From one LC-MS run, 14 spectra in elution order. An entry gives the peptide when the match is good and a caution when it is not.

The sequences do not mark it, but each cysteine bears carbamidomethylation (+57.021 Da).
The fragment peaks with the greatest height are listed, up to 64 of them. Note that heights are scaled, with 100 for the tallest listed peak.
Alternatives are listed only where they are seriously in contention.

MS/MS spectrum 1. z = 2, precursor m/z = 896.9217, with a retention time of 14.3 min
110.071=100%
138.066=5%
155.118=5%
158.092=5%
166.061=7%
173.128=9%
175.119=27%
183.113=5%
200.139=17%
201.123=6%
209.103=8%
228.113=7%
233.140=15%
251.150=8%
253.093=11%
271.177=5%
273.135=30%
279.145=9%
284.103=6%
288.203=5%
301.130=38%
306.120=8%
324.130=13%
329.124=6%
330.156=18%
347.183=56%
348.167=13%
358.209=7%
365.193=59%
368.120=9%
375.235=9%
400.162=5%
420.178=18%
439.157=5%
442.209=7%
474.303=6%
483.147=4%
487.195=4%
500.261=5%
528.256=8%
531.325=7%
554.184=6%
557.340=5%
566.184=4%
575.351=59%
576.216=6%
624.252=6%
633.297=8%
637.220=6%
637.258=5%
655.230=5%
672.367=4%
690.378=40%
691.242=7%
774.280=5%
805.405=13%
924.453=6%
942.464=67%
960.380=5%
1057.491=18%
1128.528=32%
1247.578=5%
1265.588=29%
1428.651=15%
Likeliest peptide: NIHYHADHDDTVSIR (confident)
Peptide ends: one end was not made by the enzyme
Order not shown by the fragments: N1-H3
Fragment ions: 110.071 immonium H, 158.092 y1-17, 173.128 int. TV-28, 175.119 y1, 183.113 int. TV-18, 200.139 a2, 201.123 int. TV, 209.103 int. HA, 251.150 int. IH, 253.093 int. DH, 271.177 y2-17, 273.135 int. HY-28, 288.203 y2, 301.130 int. HY, 324.130 int. HAD, 347.183 b3-18, 348.167 b3-17, 358.209 y3-17, 365.193 b3, 368.120 int. DHD, 375.235 y3, 439.157 int. ADHD, 474.303 y4, 483.147 int. DHDD, 487.195 int. YHAD, 500.261 a4, 528.256 b4, 557.340 y5-18, 575.351 y5, 633.297 y11^2+, 672.367 y6-18, 690.378 y6, 805.405 y7, 924.453 y8-18, 942.464 y8, 1057.491 y9, 1128.528 y10, 1247.578 y11-18, 1265.588 y11, 1428.651 y12

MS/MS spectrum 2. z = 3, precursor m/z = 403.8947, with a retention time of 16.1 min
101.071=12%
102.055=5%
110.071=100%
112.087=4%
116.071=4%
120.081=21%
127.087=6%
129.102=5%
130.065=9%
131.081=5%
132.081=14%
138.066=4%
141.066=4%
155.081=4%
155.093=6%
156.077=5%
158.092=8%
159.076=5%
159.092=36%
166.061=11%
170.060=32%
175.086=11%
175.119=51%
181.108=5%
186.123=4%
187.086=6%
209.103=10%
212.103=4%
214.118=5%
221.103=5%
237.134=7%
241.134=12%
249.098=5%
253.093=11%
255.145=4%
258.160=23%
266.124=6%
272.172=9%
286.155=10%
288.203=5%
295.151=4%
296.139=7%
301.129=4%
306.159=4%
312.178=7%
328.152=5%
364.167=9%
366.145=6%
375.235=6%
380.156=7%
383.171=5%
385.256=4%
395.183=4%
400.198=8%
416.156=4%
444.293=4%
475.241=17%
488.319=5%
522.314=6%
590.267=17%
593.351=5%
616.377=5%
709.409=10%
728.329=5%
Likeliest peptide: ASGTAINAHVLR (possible)
Fragment ions: 110.071 immonium H, 112.087 immonium R-17, 131.081 a2, 141.066 b2-18, 158.092 y1-17, 159.076 b2, 175.119 y1, 288.203 y2, 709.409 y6

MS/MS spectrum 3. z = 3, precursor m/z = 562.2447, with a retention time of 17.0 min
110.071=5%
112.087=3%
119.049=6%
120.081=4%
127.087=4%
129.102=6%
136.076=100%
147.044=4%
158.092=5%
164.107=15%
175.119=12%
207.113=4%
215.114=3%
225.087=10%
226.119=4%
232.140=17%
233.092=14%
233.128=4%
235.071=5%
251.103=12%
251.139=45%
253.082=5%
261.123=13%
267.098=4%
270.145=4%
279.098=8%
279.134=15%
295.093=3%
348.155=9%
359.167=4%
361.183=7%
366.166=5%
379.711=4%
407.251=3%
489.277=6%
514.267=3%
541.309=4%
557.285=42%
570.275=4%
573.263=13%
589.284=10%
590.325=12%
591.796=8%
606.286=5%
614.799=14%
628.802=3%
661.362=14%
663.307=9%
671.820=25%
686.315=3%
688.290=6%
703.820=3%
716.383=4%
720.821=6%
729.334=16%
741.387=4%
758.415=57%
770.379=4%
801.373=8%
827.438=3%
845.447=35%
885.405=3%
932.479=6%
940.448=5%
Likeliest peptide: YDNN[+0.9840]GVRLDM[+15.9949]EEGR (possible) / YDN[+0.9840]NGVRLDM[+15.9949]EEGR (unlikely)
Positional isomers that this scan does not fully resolve.
Fragment ions, taking the likeliest candidate: 112.087 immonium R-17, 136.076 immonium Y, 158.092 y1-17, 175.119 y1, 215.114 y2-17, 232.140 y2, 251.103 a2, 279.098 b2, 361.183 y3, 557.285 y10-64^2+, 573.263 y5-64, 589.284 y10^2+, 671.820 y12-64^2+, 688.290 y6-64, 703.820 y12^2+, 801.373 y7-64

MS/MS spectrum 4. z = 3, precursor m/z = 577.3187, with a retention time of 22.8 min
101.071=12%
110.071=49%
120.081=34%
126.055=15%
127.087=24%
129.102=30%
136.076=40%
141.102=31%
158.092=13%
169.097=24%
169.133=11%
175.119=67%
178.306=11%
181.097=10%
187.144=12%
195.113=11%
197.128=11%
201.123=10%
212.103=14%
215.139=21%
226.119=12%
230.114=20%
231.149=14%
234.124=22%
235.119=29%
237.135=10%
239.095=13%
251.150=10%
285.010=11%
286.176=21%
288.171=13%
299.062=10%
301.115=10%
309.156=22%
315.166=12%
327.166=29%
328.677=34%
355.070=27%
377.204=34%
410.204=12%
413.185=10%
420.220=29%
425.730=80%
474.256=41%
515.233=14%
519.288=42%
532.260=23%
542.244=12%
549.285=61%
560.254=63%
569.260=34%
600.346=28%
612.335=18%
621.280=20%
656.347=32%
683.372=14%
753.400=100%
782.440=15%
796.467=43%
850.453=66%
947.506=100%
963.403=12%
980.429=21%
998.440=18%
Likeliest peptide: APTQTLAVPPPHVTSGR picked at isotope +1 (confident)
From protein: MATH domain-containing protein (O3P69_011886, A0AAW0SA75)
Order not shown by the fragments: A1-P2, T3-L6, T14-G16
Fragment ions: 101.071 immonium Q, 110.071 immonium H, 141.102 a2, 158.092 y1-17, 169.097 b2, 169.133 int. VP-28, 175.119 y1, 187.144 int. TL-28, 195.113 int. PP, 197.128 int. VP, 201.123 int. VT, 212.103 int. TQ-18, 215.139 int. TL, 230.114 int. TQ, 235.119 int. PH, 237.135 int. HV, 286.176 int. TLA, 309.156 int. PTQ-18, 327.166 int. PTQ, 328.677 y6^2+, 377.204 y7^2+, 420.220 y4, 425.730 y8^2+, 474.256 y9^2+, 519.288 y5, 612.335 b6, 656.347 y6, 683.372 b7, 753.400 y7, 782.440 b8, 850.453 y8, 947.506 y9

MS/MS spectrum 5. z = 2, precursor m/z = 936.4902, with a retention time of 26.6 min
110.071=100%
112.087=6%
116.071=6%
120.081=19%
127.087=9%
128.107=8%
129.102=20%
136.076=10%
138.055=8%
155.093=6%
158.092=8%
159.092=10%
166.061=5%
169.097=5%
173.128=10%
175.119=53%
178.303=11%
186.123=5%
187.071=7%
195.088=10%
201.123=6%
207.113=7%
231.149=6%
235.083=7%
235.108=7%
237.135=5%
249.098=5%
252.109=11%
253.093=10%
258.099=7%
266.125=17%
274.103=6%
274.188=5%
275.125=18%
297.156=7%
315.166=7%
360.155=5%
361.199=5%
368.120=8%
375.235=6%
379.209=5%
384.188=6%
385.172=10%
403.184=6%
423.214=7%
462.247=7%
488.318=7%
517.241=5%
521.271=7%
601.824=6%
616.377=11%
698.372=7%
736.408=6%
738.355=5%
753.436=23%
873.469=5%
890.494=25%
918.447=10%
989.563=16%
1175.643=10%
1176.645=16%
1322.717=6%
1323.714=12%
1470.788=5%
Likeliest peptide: KGESFFWVHHQLTVR picked at isotope +1 (confident)
Order not shown by the fragments: K1-G2, S4-F5
Fragment ions: 110.071 immonium H, 112.087 immonium R-17, 120.081 immonium F, 158.092 y1-17, 159.092 immonium W, 169.097 b2-17, 173.128 int. TV-28, 175.119 y1, 186.123 b2, 187.071 int. GE, 201.123 int. TV, 207.113 int. SF-28, 235.108 int. SF, 237.135 int. VH, 266.125 int. HQ, 274.103 int. GES, 274.188 y2, 275.125 int. HH, 297.156 b3-18, 315.166 b3, 375.235 y3, 379.209 int. HQL, 384.188 b4-18, 385.172 b4-17, 403.184 int. HHQ, 423.214 int. WVH, 488.318 y4, 616.377 y5, 736.408 y6-17, 753.436 y6, 873.469 y7-17, 890.494 y7, 989.563 y8, 1175.643 y9, 1176.645 y9 iso1, 1322.717 y10, 1323.714 y10 iso1

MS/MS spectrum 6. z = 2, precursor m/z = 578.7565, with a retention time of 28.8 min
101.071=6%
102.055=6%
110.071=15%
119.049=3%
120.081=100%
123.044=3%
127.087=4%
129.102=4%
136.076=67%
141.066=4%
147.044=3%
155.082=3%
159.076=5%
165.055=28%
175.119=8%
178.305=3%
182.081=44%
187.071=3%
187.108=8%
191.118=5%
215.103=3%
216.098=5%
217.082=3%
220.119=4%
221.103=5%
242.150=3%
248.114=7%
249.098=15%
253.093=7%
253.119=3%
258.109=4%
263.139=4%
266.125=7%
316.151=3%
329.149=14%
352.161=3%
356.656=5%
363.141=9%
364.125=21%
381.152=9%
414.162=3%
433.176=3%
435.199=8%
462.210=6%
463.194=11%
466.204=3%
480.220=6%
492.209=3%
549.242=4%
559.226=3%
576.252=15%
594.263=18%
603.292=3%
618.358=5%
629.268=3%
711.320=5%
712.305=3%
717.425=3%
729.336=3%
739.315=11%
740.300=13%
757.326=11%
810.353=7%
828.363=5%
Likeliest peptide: QHDVNYAFY (confident)
Peptide ends: one end was not made by the enzyme
Order not shown by the fragments: Q1-H2
Fragment ions: 101.071 a1, 110.071 immonium H, 120.081 immonium F, 136.076 immonium Y, 182.081 y1, 187.108 int. DV-28, 215.103 int. DV, 248.114 b2-18, 249.098 b2-17, 253.093 int. HD, 266.125 b2, 329.149 y2, 352.161 int. HDV, 363.141 b3-18, 364.125 b3-17, 381.152 b3, 462.210 b4-18, 463.194 b4-17, 466.204 int. HDVN, 480.220 b4, 492.209 int. DVNY, 576.252 b5-18, 594.263 b5, 729.336 a6, 739.315 b6-18, 740.300 b6-17, 757.326 b6, 810.353 b7-18, 828.363 b7

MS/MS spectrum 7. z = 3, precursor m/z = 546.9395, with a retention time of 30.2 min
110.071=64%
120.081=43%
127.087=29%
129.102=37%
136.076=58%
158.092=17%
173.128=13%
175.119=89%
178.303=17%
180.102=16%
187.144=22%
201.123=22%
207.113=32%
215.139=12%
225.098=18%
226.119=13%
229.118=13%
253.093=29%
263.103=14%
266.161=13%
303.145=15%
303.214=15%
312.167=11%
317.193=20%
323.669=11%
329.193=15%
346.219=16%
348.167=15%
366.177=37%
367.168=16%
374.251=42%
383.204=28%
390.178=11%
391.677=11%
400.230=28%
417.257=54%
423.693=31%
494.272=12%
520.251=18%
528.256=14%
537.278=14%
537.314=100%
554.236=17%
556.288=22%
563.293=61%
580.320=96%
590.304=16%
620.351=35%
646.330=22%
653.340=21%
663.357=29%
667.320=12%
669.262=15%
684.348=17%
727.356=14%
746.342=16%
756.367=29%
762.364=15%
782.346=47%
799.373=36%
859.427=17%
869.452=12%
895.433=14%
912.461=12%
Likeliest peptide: LDHK[+43.0058]FDLM[+15.9949]YNKR (probable)
From protein: Tubulin alpha chain (O3P69_015280, A0AAW0T618)
Order not shown by the fragments: L1-D2
Fragment ions: 110.071 immonium H, 120.081 immonium F, 136.076 immonium Y, 158.092 y1-17, 175.119 y1, 201.123 a2, 225.098 int. DH-28, 229.118 b2, 253.093 int. DH, 263.103 int. FD, 303.214 y2, 348.167 b3-18, 366.177 b3, 391.677 b6-17^2+, 400.230 y3-17, 417.257 y3, 520.251 b4-17, 537.278 b4, 563.293 y4-17, 580.320 y4, 663.357 y5-64, 667.320 b5-17, 684.348 b5, 727.356 y5, 782.346 b6-17, 799.373 b6, 895.433 b7-17, 912.461 b7

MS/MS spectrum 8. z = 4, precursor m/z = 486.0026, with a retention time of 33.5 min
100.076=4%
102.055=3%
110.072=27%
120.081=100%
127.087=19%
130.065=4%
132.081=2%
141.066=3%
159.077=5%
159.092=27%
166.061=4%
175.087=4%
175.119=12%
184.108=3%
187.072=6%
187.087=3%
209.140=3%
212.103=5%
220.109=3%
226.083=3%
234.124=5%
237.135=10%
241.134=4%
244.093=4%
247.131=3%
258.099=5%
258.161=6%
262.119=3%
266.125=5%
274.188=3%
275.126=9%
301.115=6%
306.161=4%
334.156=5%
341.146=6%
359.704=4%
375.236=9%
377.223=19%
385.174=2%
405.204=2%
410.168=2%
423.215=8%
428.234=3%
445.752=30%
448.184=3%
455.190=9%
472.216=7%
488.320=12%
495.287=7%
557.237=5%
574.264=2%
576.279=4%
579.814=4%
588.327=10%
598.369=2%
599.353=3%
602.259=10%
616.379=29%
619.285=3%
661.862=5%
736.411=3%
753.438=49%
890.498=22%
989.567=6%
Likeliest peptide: [+43.0058]-KGENFFWVHHQLTVR (probable) / K[+43.0058]GENFFWVHHQLTVR (unlikely)
Positional isomers that this scan does not fully resolve.
From protein: Tyrosinase copper-binding domain-containing protein (O3P69_015327, A0AAW0T520)
Order not shown by the fragments: K1-N4
Fragment ions, taking the likeliest candidate: 102.055 immonium E, 110.072 immonium H, 120.081 immonium F, 159.077 int. GE-28, 159.092 immonium W, 175.119 y1, 187.072 int. GE, 209.140 int. VH-28, 212.103 b2-17, 226.083 int. EN-18, 234.124 int. NF-28, 237.135 int. VH, 244.093 int. EN, 247.131 int. HH-28, 262.119 int. NF, 266.125 int. HQ, 274.188 y2, 275.126 int. HH, 301.115 int. GEN, 306.161 int. FW-28, 334.156 int. FW, 341.146 b3-17, 375.236 y3, 377.223 y6^2+, 423.215 int. WVH, 445.752 y7^2+, 448.184 int. GENF, 455.190 b4-17, 472.216 b4, 488.320 y4, 495.287 y8^2+, 579.814 y9-17^2+, 588.327 y9^2+, 598.369 y5-18, 599.353 y5-17, 602.259 b5-17, 616.379 y5, 619.285 b5, 661.862 y10^2+, 736.411 y6-17, 753.438 y6, 890.498 y7, 989.567 y8

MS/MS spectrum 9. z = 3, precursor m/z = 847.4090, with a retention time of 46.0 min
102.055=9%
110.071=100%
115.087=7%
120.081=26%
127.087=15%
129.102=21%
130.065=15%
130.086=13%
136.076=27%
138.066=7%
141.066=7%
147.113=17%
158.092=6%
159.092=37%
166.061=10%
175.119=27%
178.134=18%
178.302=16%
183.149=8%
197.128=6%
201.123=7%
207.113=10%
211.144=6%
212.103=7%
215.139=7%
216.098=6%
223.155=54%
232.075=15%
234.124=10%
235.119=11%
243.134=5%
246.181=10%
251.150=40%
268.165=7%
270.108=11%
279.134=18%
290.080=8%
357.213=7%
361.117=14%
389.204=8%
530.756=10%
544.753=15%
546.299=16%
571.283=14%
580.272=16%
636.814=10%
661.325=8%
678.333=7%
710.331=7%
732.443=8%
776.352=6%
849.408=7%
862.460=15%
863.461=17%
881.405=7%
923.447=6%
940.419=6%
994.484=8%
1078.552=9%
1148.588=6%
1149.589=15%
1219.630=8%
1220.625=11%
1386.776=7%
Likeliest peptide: HIDENRWHAIM[+15.9949]IDNFWAEVK (probable)
Peptide ends: one end was not made by the enzyme
Order not shown by the fragments: H1-I2, D3-H8, I12-N14, F15-E18
Fragment ions: 102.055 immonium E, 110.071 immonium H, 120.081 immonium F, 129.102 y1-18, 130.086 y1-17, 147.113 y1, 159.092 immonium W, 223.155 a2, 246.181 y2, 251.150 b2, 357.213 y3-18, 544.753 b8^2+, 580.272 b9^2+, 636.814 b10^2+, 710.331 b11^2+, 881.405 b14^2+

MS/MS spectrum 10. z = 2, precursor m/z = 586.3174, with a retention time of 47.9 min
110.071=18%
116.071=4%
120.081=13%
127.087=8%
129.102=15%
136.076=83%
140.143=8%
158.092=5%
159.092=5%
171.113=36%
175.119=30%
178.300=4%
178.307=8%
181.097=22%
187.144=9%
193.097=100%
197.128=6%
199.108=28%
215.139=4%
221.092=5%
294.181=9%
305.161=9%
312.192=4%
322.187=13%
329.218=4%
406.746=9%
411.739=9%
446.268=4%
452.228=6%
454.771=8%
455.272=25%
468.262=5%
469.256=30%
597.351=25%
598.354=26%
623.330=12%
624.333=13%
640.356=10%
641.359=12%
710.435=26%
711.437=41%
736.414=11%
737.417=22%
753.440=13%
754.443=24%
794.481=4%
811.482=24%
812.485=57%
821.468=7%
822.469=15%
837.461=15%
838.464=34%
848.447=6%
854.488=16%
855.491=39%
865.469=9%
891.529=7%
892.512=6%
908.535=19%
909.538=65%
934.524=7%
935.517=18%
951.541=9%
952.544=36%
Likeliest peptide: GYPTLK[+43.0058]FFR (probable)
From protein: Protein disulfide-isomerase (O3P69_013689, A0AAW0SPC2)
Order not shown by the fragments: G1-Y2
Fragment ions: 120.081 immonium F, 136.076 immonium Y, 158.092 y1-17, 175.119 y1, 193.097 a2, 221.092 b2, 294.181 int. PTL-18, 305.161 y2-17, 312.192 int. PTL, 322.187 y2, 452.228 y3-17, 469.256 y3, 623.330 y4-17, 640.356 y4, 736.414 y5-17, 753.440 y5, 837.461 y6-17, 854.488 y6, 951.541 y7

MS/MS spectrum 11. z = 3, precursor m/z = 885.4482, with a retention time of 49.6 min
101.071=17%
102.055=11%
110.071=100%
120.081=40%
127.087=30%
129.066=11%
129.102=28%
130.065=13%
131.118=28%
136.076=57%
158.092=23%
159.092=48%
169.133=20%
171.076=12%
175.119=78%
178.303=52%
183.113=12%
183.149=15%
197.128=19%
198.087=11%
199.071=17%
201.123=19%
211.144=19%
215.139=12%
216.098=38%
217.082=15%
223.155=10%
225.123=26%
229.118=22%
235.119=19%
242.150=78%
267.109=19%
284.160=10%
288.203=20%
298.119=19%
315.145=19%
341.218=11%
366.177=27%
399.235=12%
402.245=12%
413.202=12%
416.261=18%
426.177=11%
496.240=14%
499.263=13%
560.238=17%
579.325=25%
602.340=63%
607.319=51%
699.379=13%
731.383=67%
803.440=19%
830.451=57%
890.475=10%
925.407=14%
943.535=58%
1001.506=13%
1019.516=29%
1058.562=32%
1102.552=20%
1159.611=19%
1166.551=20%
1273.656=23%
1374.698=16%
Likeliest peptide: LQVEHPVSEM[+15.9949]ITNTDLVEWQLR picked at isotope +1 (confident)
From protein: Uncharacterized protein (O3P69_006101, A0AAW0U781)
Order not shown by the fragments: L1-Q2, E4-H5, P6-V7
Fragment ions: 101.071 immonium Q, 102.055 immonium E, 110.071 immonium H, 158.092 y1-17, 159.092 immonium W, 169.133 int. PV-28, 175.119 y1, 197.128 int. PV, 198.087 int. TN-18, 199.071 int. SE-18, 201.123 int. VE-28, 215.139 int. IT, 216.098 int. TN, 217.082 int. SE, 225.123 b2-17, 229.118 int. VE, 235.119 int. HP, 242.150 b2, 267.109 int. EH, 284.160 int. PVS, 288.203 y2, 315.145 int. WQ, 341.218 b3, 366.177 int. VEH, 399.235 y3-17, 413.202 int. PVSE, 416.261 y3, 560.238 int. PVSEM[+15.9949], 579.325 a5, 602.340 y4, 607.319 b5, 731.383 y5, 803.440 b7, 830.451 y6, 890.475 b8, 943.535 y7, 1001.506 b9-18, 1019.516 b9, 1058.562 y8, 1102.552 b10-64, 1159.611 y9, 1166.551 b10, 1273.656 y10, 1374.698 y11

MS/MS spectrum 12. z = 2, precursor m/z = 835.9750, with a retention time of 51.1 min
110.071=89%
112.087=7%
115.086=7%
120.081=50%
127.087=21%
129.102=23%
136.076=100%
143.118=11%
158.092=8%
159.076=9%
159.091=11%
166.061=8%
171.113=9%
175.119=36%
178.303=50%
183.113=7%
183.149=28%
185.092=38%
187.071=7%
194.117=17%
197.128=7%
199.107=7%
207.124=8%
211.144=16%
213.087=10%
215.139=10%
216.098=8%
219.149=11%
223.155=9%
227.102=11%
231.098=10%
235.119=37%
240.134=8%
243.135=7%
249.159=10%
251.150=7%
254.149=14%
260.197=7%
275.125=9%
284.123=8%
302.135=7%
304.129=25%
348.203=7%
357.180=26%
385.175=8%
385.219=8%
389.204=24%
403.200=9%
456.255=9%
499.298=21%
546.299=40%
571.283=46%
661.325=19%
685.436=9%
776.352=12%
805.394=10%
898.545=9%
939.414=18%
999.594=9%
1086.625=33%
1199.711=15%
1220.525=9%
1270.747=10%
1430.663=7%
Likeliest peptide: GLTEAISTNVALQVVR (probable)
From protein: P-type domain-containing protein (O3P69_010470, A0AAW0TUN8)
Peptide ends: one end was not made by the enzyme
Order not shown by the fragments: G1-L2, T3-E4, N9-V10, A11-V15
Fragment ions: 112.087 immonium R-17, 143.118 a2, 158.092 y1-17, 171.113 b2, 175.119 y1, 254.149 b3-18, 685.436 y6, 898.545 y8, 999.594 y9, 1086.625 y10, 1199.711 y11, 1270.747 y12

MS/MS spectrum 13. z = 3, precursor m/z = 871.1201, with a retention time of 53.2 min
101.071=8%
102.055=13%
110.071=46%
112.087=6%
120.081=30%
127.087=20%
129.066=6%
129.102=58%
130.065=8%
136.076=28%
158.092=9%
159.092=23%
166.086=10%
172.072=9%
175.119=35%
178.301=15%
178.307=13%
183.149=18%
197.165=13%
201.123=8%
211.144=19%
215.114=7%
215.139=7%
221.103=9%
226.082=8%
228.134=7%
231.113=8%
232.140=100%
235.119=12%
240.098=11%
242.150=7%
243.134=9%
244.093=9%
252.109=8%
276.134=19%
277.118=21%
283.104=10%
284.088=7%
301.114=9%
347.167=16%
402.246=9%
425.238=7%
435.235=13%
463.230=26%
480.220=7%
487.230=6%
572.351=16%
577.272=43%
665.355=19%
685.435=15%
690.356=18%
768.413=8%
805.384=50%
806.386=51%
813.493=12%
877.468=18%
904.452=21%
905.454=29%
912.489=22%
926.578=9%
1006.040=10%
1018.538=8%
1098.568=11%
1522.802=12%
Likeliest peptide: KLEDDSGLPLVDNFRPLQNLN[+0.9840]GR (probable)
From protein: Carbonic anhydrase (O3P69_006338, A0AAW0U2T6)
Order not shown by the fragments: K1-D5, S6-L8, P9-D12, N13-R15, P16-L20
Fragment ions: 101.071 immonium Q, 102.055 immonium E, 112.087 immonium R-17, 120.081 immonium F, 158.092 y1-17, 175.119 y1, 215.114 y2-17, 232.140 y2, 235.119 b4-17^2+, 347.167 y3, 425.238 int. PLVD, 665.355 y11^2+, 877.468 y15^2+, 912.489 y8, 1006.040 y18^2+

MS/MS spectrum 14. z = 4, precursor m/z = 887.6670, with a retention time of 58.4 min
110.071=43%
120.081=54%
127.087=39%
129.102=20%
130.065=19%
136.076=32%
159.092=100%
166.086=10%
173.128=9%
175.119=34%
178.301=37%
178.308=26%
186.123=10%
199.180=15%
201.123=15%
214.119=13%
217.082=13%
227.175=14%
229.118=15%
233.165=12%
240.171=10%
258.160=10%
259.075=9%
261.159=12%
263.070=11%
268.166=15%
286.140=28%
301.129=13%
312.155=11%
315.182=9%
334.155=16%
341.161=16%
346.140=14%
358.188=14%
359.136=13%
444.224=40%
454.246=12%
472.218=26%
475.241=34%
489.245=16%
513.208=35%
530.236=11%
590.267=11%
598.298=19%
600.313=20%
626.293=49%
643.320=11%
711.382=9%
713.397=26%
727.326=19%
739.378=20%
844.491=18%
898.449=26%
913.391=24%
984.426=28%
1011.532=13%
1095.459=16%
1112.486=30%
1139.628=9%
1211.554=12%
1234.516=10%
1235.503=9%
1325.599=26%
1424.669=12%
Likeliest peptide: LDM[+15.9949]EEGRWNSILLDTFWVNVQAGEHDYHR picked at isotope +1 (probable)
Order not shown by the fragments: L1-D2, M3-S10, I11-W17, G23-E24, Y27-H28
Fragment ions: 110.071 immonium H, 120.081 immonium F, 136.076 immonium Y, 159.092 immonium W, 175.119 y1, 201.123 a2, 229.118 b2, 312.155 b3-64, 472.218 int. EEGR, 475.241 y3, 590.267 y4, 727.326 y5, 913.391 y7, 984.426 y8, 1095.459 y9-17, 1112.486 y9, 1211.554 y10, 1234.516 b10, 1325.599 y11, 1424.669 y12

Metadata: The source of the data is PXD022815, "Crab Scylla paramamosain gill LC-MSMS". Sample organism: Scylla paramamosain. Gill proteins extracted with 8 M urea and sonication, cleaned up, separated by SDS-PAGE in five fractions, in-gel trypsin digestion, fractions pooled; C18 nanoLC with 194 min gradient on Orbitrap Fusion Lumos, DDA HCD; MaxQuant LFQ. The protease here was trypsin. MS2 spectra: HCD, acquired on Orbitrap Fusion Lumos.